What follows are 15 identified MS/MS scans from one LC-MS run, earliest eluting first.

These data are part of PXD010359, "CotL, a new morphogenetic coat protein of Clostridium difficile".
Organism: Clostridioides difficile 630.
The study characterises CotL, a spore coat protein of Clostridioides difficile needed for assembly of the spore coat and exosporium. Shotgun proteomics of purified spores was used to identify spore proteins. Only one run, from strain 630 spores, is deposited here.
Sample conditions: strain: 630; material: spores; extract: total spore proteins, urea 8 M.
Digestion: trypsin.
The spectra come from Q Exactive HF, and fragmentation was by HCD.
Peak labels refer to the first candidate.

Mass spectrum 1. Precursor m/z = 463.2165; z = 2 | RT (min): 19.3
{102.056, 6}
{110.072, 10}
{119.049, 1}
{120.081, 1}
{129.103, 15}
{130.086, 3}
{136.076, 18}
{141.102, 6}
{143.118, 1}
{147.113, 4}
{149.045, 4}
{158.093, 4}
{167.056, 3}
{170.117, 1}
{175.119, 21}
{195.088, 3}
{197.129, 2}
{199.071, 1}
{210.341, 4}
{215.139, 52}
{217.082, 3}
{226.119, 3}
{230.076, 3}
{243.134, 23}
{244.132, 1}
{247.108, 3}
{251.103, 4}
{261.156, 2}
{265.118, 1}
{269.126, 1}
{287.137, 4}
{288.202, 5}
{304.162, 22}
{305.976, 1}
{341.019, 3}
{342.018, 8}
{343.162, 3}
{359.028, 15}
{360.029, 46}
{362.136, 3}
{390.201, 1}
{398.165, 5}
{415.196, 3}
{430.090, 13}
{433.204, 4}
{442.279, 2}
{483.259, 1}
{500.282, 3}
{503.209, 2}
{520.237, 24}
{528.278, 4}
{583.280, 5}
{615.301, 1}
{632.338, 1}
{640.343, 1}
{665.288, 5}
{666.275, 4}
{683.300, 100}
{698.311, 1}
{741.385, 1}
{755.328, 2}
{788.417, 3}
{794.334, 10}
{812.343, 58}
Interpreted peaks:
175.119,y(1)
304.162,y(2)
433.204,y(3)
520.237,y(4)
683.300,y(5)
812.343,y(6)
243.134,b(2)
158.093,y(1)-NH3
287.137,y(2)-NH3
415.196,y(3)-H2O
503.209,y(4)-NH3
665.288,y(5)-H2O
666.275,y(5)-NH3
794.334,y(6)-H2O
398.165,y(6)-NH3 2+
215.139,a(2)
199.071,internal-SE-H2O
217.082,internal-SE
251.103,internal-YS
102.056,E immonium
136.076,Y immonium
Likeliest peptide: IEYSEER (0.99)
Mods: none
Molecular formula: C39H60N10O16
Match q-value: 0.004
Source protein: Tetracycline resistance protein Tn5397 (tetM, Q188V1)

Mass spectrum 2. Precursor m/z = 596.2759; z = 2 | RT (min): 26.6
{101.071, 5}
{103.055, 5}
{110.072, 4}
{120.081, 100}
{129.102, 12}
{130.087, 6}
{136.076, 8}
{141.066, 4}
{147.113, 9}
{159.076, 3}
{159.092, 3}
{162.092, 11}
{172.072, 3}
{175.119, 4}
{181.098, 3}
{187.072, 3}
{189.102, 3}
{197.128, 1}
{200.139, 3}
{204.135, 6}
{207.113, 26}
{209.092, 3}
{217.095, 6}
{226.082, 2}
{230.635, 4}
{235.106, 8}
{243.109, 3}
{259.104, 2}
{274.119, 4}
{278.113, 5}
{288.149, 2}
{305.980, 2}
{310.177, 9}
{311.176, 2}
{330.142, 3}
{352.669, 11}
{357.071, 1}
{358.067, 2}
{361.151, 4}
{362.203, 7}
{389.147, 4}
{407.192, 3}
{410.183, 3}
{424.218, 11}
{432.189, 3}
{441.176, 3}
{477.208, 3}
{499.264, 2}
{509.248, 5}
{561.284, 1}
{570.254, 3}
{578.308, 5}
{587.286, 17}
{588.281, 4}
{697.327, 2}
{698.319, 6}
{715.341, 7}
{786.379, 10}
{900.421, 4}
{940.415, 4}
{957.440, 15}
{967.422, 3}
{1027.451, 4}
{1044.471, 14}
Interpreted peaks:
147.113,y(1)
310.177,y(2)
424.218,y(3)
587.286,y(4)
715.341,y(5)
786.379,y(6)
900.421,y(7)
957.440,y(8)
1044.471,y(9)
235.106,b(2)
477.208,b(5)
129.102,y(1)-H2O
130.087,y(1)-NH3
407.192,y(3)-NH3
570.254,y(4)-NH3
698.319,y(5)-NH3
940.415,y(8)-NH3
1027.451,y(9)-NH3
217.095,b(2)-H2O
274.119,b(3)-H2O
389.147,b(4)-NH3
207.113,a(2)
172.072,internal-GN
243.109,internal-GNA
259.104,internal-SGN
278.113,internal-YN
330.142,internal-SGNA
441.176,internal-YNY
101.071,Q immonium
120.081,F immonium
136.076,Y immonium
Likeliest peptide: FSGNAQYNYK (0.99)
Mods: none
Molecular formula: C54H74N14O17
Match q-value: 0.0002
Source protein: lipoate--protein ligase (lplA, Q186L0)

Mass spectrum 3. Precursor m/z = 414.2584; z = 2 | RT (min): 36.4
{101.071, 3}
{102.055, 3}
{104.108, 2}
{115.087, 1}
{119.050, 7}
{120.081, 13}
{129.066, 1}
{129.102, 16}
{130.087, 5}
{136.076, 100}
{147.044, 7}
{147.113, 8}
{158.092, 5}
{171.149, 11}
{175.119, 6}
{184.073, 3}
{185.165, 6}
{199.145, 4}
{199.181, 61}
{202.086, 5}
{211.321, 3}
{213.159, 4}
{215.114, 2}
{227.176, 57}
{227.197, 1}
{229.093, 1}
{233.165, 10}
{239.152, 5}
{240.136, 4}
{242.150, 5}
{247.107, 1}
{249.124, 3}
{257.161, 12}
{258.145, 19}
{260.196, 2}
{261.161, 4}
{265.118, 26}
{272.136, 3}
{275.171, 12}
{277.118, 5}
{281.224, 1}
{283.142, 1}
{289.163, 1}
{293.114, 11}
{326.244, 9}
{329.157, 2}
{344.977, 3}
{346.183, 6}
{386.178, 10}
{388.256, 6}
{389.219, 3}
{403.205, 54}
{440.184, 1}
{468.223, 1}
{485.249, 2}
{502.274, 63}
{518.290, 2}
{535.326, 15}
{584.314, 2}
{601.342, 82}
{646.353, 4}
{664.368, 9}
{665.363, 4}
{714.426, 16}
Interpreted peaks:
175.119,y(1)
289.163,y(3)
346.183,y(4)
403.205,y(5)
502.274,y(6)
601.342,y(7)
714.426,y(8)
227.176,b(2)
326.244,b(3)
158.092,y(1)-NH3
215.114,y(2)-NH3
272.136,y(3)-NH3
329.157,y(4)-NH3
386.178,y(5)-NH3
485.249,y(6)-NH3
584.314,y(7)-NH3
199.181,a(2)
171.149,internal-VV-CO
185.165,internal-LV-CO
199.145,internal-VV
213.159,internal-LV
229.093,internal-GGGG
Likeliest peptide: ILVVGGGGR (0.99)
Mods: none
Molecular formula: C36H66N12O10
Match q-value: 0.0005
Source protein: Phosphoribosylamine--glycine ligase (purD, Q18CW4)

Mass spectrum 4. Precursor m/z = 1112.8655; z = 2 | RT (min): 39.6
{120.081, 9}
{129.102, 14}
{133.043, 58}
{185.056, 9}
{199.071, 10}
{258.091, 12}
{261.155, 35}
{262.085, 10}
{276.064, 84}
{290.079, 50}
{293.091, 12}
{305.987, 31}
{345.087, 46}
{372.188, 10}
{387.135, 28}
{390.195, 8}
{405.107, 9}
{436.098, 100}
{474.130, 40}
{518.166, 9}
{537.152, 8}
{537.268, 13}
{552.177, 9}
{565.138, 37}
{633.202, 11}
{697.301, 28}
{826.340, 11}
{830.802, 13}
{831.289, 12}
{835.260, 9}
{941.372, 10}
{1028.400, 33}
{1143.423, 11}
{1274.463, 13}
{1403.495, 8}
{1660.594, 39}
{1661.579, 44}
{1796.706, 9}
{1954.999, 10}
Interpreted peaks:
261.155,y(2)
390.195,y(3)
537.268,y(4)
697.301,y(5)
826.340,y(6)
941.372,y(7)
1028.400,y(8)
1143.423,y(9)
1274.463,y(10)
1403.495,y(11)
1660.594,y(13)
830.802,y(13) 2+
276.064,b(2)
436.098,b(3)
565.138,b(4)
129.102,y(1)-H2O
372.188,y(3)-H2O
133.043,a(1)
258.091,internal-PC[Carbamidomethyl]
262.085,internal-C[Carbamidomethyl]E-CO
290.079,internal-C[Carbamidomethyl]E
387.135,internal-C[Carbamidomethyl]EP
405.107,internal-DC[Carbamidomethyl]E
552.177,internal-DEC[Carbamidomethyl]F
633.202,internal-PC[Carbamidomethyl]EMD
120.081,F immonium
Likeliest peptide: C[Carbamidomethyl]DC[Carbamidomethyl]EPC[Carbamidomethyl]EMDSDEC[Carbamidomethyl]FENK (0.99)
Mods: carbamidomethylation on C1, carbamidomethylation on C3, carbamidomethylation on C6 and carbamidomethylation on C13
Molecular formula: C84H125N23O38S5
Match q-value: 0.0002
Source protein: Exosporium cysteine rich protein (CdeC, Q18AS2)

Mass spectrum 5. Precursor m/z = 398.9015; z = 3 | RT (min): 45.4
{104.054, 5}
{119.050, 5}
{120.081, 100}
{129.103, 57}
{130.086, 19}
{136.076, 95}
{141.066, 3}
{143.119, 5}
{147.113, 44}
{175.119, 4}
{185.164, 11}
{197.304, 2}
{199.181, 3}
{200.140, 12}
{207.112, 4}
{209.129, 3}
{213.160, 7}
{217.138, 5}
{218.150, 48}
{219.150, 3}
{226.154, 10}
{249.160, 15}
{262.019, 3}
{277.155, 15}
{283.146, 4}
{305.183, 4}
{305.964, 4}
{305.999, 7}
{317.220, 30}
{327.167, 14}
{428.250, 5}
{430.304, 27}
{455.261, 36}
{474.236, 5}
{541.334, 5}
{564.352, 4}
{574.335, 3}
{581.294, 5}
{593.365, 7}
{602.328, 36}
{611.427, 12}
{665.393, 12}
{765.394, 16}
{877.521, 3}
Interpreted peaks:
147.113,y(1)
218.150,y(2)
317.220,y(3)
430.304,y(4)
593.365,y(5)
226.154,b(2)
455.261,b(5)
602.328,b(6)
765.394,b(7)
129.103,y(1)-H2O
130.086,y(1)-NH3
209.129,b(2)-NH3
574.335,a(6)
185.164,internal-IV-CO
213.160,internal-IV
249.160,internal-YI-CO
277.155,internal-YI
327.167,internal-PTGA
474.236,internal-PTGAF
120.081,F immonium
136.076,Y immonium
Likeliest peptide: KPTGAFYIVAK (0.99)
Mods: none
Molecular formula: C58H91N13O14
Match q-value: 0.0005
Source protein: Aminotransferase (aspB, Q18BK6)
Likely co-fragmented peptide: KAIDLAFESAK/3 at m/z 398.22, with b(2) 200.140, y(3) 305.183, b(4) 428.250, b(5) 541.334, y(5) 581.294

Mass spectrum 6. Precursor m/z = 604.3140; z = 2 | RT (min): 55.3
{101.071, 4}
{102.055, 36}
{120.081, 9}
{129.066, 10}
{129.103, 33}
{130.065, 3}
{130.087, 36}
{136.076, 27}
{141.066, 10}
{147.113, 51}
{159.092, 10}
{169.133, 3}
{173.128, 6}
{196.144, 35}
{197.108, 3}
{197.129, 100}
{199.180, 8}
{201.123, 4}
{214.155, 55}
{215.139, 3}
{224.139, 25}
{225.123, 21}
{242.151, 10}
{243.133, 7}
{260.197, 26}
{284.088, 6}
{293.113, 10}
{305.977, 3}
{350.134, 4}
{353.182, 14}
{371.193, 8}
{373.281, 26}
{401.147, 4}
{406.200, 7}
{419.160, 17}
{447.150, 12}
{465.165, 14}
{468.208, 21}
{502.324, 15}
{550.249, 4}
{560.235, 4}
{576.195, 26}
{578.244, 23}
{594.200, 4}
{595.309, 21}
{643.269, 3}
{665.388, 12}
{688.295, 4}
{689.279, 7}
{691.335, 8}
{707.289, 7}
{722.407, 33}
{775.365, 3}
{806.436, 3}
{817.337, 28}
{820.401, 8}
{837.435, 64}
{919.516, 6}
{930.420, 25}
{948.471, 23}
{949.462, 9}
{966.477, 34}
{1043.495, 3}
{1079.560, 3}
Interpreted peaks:
147.113,y(1)
260.197,y(2)
373.281,y(3)
502.324,y(4)
665.388,y(5)
722.407,y(6)
837.435,y(7)
966.477,y(8)
1079.560,y(9)
242.151,b(2)
371.193,b(3)
129.103,y(1)-H2O
130.087,y(1)-NH3
820.401,y(7)-NH3
948.471,y(8)-H2O
224.139,b(2)-H2O
225.123,b(2)-NH3
353.182,b(3)-H2O
468.208,b(4)-H2O
688.295,b(6)-H2O
689.279,b(6)-NH3
817.337,b(7)-H2O
930.420,b(8)-H2O
1043.495,b(9)-H2O
101.071,a(1)
214.155,a(2)
595.309,precursor-H2O 2+
215.139,internal-LE-CO
243.133,internal-LE
293.113,internal-YE
350.134,internal-GYE
406.200,internal-YEL
465.165,internal-EDGY
102.055,E immonium
136.076,Y immonium
Likeliest peptide: QLEDGYELIK (0.99)
Mods: none
Molecular formula: C54H86N12O19
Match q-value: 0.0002
Source protein: Electron transfer flavoprotein small subunit (etfB1, Q188I4)

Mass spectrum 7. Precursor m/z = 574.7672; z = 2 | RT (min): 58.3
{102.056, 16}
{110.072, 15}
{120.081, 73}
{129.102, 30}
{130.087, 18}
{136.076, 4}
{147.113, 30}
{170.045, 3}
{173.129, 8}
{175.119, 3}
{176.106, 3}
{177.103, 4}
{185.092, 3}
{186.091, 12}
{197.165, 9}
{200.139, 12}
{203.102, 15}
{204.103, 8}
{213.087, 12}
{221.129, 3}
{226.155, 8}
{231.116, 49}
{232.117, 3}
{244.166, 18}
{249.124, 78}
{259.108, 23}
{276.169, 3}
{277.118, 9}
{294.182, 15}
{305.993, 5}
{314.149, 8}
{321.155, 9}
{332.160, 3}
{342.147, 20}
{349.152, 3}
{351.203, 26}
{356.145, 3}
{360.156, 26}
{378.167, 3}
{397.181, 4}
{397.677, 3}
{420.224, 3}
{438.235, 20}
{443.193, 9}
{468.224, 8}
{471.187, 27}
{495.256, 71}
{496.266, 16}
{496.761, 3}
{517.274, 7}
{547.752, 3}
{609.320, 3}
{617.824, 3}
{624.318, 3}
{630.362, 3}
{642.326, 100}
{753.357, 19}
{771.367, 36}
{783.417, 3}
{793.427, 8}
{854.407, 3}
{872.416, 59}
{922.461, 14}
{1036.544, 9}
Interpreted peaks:
147.113,y(1)
294.182,y(2)
351.203,y(3)
438.235,y(4)
495.256,y(5)
642.326,y(6)
771.367,y(7)
872.416,y(8)
277.118,b(2)
378.167,b(3)
129.102,y(1)-H2O
130.087,y(1)-NH3
276.169,y(2)-H2O
420.224,y(4)-H2O
624.318,y(6)-H2O
753.357,y(7)-H2O
854.407,y(8)-H2O
259.108,b(2)-H2O
360.156,b(3)-H2O
102.056,a(1)
249.124,a(2)
349.152,internal-FGSG
120.081,F immonium
Likeliest peptide: EFTEFGSGFK (0.99)
Mods: none
Molecular formula: C54H73N11O17
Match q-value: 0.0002
Source protein: Transcription-repair-coupling factor (mfd, Q181A0)

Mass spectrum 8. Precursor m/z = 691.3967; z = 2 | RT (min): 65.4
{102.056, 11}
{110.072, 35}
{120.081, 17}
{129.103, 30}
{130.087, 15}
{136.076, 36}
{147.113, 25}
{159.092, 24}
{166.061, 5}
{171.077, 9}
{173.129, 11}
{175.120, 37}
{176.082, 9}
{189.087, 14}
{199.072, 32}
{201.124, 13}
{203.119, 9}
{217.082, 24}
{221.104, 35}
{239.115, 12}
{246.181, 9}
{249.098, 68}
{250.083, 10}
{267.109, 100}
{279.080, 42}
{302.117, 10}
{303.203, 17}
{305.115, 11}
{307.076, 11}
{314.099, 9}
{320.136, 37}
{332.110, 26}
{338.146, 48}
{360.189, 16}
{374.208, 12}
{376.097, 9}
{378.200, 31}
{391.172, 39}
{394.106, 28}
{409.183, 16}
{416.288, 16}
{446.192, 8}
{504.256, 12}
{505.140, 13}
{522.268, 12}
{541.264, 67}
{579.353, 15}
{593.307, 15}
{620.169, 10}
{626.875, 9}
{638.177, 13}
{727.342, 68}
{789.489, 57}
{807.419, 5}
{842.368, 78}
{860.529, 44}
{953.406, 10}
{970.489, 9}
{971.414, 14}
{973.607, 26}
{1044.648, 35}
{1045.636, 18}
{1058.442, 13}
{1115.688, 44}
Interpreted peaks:
147.113,y(1)
246.181,y(2)
303.203,y(3)
416.288,y(4)
579.353,y(5)
789.489,y(7)
860.529,y(8)
973.607,y(9)
1044.648,y(10)
1115.688,y(11)
626.875,y(12) 2+
267.109,b(2)
338.146,b(3)
409.183,b(4)
522.268,b(5)
593.307,b(6)
129.103,y(1)-H2O
130.087,y(1)-NH3
249.098,b(2)-H2O
320.136,b(3)-H2O
391.172,b(4)-H2O
504.256,b(5)-H2O
102.056,a(1)
239.115,a(2)
374.208,internal-PLY
110.072,H immonium
136.076,Y immonium
Likeliest peptide: EHAALAPLYLGVK (0.99)
Mods: none
Molecular formula: C65H104N16O17
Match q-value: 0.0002
Source protein: Aconitate hydratase (Citrate hydro-lyase) (acnB, Q18A28)

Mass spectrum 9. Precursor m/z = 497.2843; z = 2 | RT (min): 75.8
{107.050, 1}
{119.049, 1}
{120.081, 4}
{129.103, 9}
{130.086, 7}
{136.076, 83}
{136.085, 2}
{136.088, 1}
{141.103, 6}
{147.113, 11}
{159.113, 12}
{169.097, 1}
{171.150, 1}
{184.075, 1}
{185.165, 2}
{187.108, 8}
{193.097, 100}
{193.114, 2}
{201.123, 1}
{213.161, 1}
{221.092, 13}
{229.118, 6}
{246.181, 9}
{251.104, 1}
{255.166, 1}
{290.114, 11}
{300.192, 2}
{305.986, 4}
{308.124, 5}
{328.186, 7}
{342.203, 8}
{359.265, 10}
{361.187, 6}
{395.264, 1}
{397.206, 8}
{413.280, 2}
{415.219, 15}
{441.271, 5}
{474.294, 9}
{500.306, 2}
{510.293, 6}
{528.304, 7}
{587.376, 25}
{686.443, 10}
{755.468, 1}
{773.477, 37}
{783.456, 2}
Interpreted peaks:
147.113,y(1)
246.181,y(2)
359.265,y(3)
474.294,y(4)
587.376,y(5)
686.443,y(6)
773.477,y(7)
221.092,b(2)
308.124,b(3)
129.103,y(1)-H2O
130.086,y(1)-NH3
755.468,y(7)-H2O
290.114,b(3)-H2O
193.097,a(2)
159.113,internal-SV-CO
169.097,internal-SV-H2O
185.165,internal-VL-CO
187.108,internal-SV
201.123,internal-LD-CO
213.161,internal-VL
229.118,internal-LD
251.104,internal-YS
300.192,internal-SVL
328.186,internal-VLD
342.203,internal-LDL
415.219,internal-SVLD
441.271,internal-VLDL
136.076,Y immonium
Likeliest peptide: GYSVLDLVK (0.99)
Mods: none
Molecular formula: C46H76N10O14
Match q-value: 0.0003
Source protein: UDP-glucose 4-epimerase (galE, Q183E8)

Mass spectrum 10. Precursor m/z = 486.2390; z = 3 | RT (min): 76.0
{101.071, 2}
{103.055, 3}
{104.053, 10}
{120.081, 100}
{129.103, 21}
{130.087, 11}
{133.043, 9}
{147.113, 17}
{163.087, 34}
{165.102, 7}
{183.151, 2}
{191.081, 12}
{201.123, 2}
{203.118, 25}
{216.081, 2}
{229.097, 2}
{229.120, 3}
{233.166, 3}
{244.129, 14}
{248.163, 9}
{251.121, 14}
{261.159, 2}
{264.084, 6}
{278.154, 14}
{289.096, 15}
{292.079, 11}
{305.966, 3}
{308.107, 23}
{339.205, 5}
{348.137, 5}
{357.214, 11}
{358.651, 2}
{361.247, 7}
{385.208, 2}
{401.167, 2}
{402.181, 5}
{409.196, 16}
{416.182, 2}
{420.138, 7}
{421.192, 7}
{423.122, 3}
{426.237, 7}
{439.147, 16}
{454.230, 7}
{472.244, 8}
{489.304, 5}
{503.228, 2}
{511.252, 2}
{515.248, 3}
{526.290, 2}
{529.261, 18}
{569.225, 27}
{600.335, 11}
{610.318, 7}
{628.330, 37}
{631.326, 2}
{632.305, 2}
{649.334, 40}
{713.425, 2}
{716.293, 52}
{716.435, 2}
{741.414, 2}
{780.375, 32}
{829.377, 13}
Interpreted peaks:
147.113,y(1)
278.154,y(2)
409.196,y(3)
569.225,y(4)
716.293,y(5)
358.651,y(5) 2+
829.377,y(6)
244.129,b(2)
357.214,b(3)
472.244,b(4)
529.261,b(5)
628.330,b(6)
741.414,b(7)
129.103,y(1)-H2O
130.087,y(1)-NH3
339.205,b(3)-H2O
454.230,b(4)-H2O
511.252,b(5)-H2O
610.318,b(6)-H2O
600.335,a(6)
713.425,a(7)
201.123,internal-DI-CO
229.120,internal-DI
233.166,internal-IF-CO
261.159,internal-IF
264.084,internal-C[Carbamidomethyl]M-CO
292.079,internal-C[Carbamidomethyl]M
308.107,internal-FC[Carbamidomethyl]
385.208,internal-IDGV
401.167,internal-DIDG
421.192,internal-IFC[Carbamidomethyl]
423.122,internal-C[Carbamidomethyl]MM
439.147,internal-FC[Carbamidomethyl]M
104.053,M immonium
120.081,F immonium
133.043,C(cam) immonium
Likeliest peptide: KDIDGVIFC[Carbamidomethyl]MMK (0.99)
Mods: carbamidomethylation on C9
Molecular formula: C63H105N15O18S3
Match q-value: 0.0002
Source protein: (R)-2-hydroxyisocaproyl-CoA dehydratase beta subunit (hadC, Q5U923)

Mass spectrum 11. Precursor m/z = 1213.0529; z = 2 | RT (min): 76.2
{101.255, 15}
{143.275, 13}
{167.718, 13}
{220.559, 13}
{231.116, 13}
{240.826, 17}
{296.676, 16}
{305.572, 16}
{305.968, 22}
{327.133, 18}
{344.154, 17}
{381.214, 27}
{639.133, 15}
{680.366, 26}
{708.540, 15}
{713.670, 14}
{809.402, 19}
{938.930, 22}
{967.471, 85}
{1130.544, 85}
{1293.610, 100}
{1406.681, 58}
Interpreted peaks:
381.214,y(3)
680.366,y(6)
809.402,y(7)
967.471,y(9)
1130.544,y(10)
1293.610,y(11)
1406.681,y(12)
327.133,b(4)-H2O
Likeliest peptide: ADGTQC[Carbamidomethyl]GTEVLYYGTEGLEYAK (0.90)
Mods: carbamidomethylation on C6
Molecular formula: C105H157N25O39S
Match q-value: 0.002
Source protein: N-acetylmuramoyl-L-alanine amidase (BN1095_330204, A0A031WIX5)

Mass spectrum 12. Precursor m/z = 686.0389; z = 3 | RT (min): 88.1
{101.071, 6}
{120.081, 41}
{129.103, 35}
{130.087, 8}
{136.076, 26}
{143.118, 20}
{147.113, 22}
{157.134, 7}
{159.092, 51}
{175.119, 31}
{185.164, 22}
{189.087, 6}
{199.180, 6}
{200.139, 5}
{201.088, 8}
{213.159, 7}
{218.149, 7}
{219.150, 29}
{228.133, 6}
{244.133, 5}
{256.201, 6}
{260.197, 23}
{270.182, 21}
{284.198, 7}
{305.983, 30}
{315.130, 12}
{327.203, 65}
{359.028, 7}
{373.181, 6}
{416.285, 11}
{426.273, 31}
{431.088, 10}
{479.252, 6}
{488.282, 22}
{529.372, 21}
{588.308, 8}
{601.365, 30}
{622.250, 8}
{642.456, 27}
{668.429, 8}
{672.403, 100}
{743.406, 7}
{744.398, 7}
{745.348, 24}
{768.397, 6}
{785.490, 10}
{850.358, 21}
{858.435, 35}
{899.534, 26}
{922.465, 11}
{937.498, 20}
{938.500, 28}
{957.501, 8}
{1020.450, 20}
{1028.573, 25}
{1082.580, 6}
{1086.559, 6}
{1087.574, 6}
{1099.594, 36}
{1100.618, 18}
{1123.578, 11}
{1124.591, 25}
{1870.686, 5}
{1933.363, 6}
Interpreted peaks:
175.119,y(1)
488.282,y(4)
601.365,y(5)
672.403,y(6)
785.490,y(7)
899.534,y(8)
1028.573,y(9)
189.087,b(2)
745.348,b(7)
373.181,b(7) 2+
858.435,b(8)
957.501,b(9)
479.252,b(9) 2+
1082.580,y(10)-NH3
284.198,internal-LVA
315.130,internal-AEN
101.071,Q immonium
Likeliest peptide: STDKNAQLVAENIALAIER (0.99)
Mods: none
Molecular formula: C87H150N26O31
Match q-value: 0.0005
Source protein: Small ribosomal subunit protein uS3 (rpsC, Q18CG5)

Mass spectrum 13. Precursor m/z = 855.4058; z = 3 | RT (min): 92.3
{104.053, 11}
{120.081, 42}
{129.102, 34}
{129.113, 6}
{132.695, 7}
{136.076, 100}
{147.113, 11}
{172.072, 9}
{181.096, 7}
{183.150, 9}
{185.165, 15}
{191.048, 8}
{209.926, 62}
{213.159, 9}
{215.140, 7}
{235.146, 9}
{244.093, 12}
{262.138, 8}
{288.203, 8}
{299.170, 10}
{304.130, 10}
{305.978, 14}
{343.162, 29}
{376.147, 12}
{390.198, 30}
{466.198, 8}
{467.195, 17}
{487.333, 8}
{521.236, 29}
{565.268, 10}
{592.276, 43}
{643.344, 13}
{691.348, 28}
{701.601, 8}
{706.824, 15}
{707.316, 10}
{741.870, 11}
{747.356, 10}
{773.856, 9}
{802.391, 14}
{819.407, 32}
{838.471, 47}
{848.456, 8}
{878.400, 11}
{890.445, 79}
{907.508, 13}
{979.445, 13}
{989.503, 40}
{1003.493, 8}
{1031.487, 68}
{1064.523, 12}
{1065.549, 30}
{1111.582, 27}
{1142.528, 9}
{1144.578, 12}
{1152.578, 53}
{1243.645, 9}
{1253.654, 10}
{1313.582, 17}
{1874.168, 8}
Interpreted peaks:
147.113,y(1)
262.138,y(2)
390.198,y(4)
521.236,y(5)
592.276,y(6)
691.348,y(7)
819.407,y(8)
890.445,y(9)
989.503,y(10)
1152.578,y(11)
747.356,b(7)
878.400,b(8)
979.445,b(9)
1313.582,b(12)
706.824,b(13) 2+
129.102,y(1)-H2O
802.391,y(8)-NH3
172.072,internal-GN
244.093,internal-GAD
467.195,internal-AMTY
104.053,M immonium
136.076,Y immonium
Likeliest peptide: KDLGMMAMTYGNVYVAQVAMGADK (0.99)
Mods: none
Molecular formula: C110H178N28O34S4
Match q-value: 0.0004
Source protein: Pyruvate:ferredoxin oxidoreductase (pfo, Q183B6)

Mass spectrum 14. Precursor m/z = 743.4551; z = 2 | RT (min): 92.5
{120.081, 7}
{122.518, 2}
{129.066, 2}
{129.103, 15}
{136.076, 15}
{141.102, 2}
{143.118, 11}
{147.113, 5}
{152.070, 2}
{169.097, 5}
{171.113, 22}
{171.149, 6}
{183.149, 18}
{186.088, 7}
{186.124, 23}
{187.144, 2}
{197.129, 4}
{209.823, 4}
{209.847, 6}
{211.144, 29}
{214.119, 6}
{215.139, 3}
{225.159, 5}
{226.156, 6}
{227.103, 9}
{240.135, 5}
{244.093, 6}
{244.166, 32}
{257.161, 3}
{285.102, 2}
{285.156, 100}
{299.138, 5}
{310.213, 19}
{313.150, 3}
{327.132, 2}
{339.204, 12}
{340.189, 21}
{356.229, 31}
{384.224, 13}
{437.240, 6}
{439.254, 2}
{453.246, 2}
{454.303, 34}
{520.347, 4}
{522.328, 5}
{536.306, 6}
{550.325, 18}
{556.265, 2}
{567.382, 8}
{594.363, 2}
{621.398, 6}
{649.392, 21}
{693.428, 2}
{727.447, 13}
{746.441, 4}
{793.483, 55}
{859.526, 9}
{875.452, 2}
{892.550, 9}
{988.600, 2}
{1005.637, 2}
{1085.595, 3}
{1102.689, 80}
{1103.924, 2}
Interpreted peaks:
147.113,y(1)
244.166,y(2)
454.303,y(4)
567.382,y(5)
793.483,y(7)
892.550,y(8)
1005.637,y(9)
1102.689,y(10)
171.113,b(2)
285.156,b(3)
384.224,b(4)
594.363,b(6)
693.428,b(7)
129.103,y(1)-H2O
226.156,y(2)-H2O
988.600,y(9)-NH3
649.392,y(12)-H2O 2+
143.118,a(2)
257.161,a(3)
356.229,a(4)
183.149,internal-PL-CO
186.088,internal-AN
186.124,internal-NV-CO
197.129,internal-VP
211.144,internal-PL
214.119,internal-NV
227.103,internal-PE
310.213,internal-VPL
340.189,internal-PEI
437.240,internal-PEIP
439.254,internal-LVPE
536.306,internal-PLVPE
550.325,internal-PEIPI
Likeliest peptide: VANVPLVPEIPIPK (0.99)
Mods: none
Molecular formula: C71H120N16O18
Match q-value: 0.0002
Source protein: Putative pyruvate, phosphate dikinase regulatory protein (CD630_24110, Q181Z6)

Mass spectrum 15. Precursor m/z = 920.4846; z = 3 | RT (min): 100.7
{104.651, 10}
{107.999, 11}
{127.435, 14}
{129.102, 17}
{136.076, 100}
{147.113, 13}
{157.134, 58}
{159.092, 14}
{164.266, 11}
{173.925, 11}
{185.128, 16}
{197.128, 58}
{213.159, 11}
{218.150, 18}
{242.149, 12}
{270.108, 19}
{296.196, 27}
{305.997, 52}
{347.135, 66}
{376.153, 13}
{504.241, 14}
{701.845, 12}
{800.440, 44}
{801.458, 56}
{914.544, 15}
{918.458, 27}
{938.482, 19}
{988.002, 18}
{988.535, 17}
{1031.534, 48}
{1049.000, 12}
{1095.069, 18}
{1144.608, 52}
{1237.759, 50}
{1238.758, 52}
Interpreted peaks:
147.113,y(1)
218.150,y(2)
918.458,y(8)
1031.534,y(9)
1144.608,y(10)
800.440,y(14) 2+
938.482,y(16) 2+
988.002,y(17) 2+
1095.069,y(19) 2+
185.128,b(2)
242.149,b(3)
129.102,y(1)-H2O
157.134,a(2)
376.153,internal-VEM[Oxidation]
Likeliest peptide: ALGTEVTIVEM[Oxidation]VDQILLNEDKDVAK (0.90)
Mods: oxidation on M11
Molecular formula: C119H203N29O43S
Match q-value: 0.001
Source protein: Dihydrolipoyl dehydrogenase (CD630_07230, Q189R5)